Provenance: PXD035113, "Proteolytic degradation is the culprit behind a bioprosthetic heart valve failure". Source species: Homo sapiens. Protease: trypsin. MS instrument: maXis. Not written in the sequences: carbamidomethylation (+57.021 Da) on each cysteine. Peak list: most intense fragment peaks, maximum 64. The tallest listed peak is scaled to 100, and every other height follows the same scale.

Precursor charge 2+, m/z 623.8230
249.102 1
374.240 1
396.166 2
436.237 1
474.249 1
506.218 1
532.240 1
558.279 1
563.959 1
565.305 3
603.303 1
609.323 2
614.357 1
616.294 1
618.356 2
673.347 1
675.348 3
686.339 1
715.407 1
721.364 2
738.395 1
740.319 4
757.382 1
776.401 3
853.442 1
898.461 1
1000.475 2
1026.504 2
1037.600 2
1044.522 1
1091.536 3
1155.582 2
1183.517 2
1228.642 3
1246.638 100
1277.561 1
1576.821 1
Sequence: MN(-17.03)FRPGVLSSR
Estimated probability: 0.35
Competing matches: n/a
Measured neutral mass: 1245.631 Da
Fragment matches:
- b4, 532.240
- y6, 618.356
- y7, 715.407
- b8, 898.461
- prec, 1246.638